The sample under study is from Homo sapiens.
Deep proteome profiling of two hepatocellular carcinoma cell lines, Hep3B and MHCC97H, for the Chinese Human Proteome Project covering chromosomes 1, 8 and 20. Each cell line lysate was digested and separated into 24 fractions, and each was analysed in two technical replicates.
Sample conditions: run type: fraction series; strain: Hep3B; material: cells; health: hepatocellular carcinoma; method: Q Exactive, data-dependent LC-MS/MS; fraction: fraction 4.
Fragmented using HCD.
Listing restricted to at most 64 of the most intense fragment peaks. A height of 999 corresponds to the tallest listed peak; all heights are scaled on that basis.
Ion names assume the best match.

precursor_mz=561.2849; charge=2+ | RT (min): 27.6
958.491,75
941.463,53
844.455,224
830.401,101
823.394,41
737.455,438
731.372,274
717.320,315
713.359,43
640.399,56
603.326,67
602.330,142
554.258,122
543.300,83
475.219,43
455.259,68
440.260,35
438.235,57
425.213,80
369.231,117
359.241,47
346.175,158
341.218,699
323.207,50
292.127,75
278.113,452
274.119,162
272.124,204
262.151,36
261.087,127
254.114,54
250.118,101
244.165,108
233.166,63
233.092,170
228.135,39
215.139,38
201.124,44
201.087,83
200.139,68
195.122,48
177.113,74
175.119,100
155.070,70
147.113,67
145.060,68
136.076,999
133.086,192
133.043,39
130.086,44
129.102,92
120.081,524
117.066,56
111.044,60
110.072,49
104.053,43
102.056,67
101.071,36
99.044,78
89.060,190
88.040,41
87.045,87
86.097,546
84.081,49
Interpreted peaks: 147.113 y1 +K, 244.165 y2 +P, 341.218 y3 +P, 455.259 y4 +N, 228.135 y4(2+), 602.330 y5 +F, 731.372 y6 +E, 844.455 y7 +I, 958.491 y8 +N, 278.113 b2 +YN, 129.102 y1-H2O, 130.086 y1-NH3, 323.207 y3-H2O, 438.235 y4-NH3, 713.359 y6-H2O, 941.463 y8-NH3, 261.087 b2-NH3, 250.118 a2, 84.081 K-NH3 immonium, 86.097 L/I immonium, 102.056 E immonium, 120.081 F immonium, 136.076 Y immonium
Sequence: YNIEFNPPK (confidence 0.99)
Mods: none
Elemental formula: C53H76N12O15
Protein match: GTP:AMP phosphotransferase AK3, mitochondrial (AK3, Q9UIJ7)
Residues: 138-146
Measured neutral mass: 1120.555 Da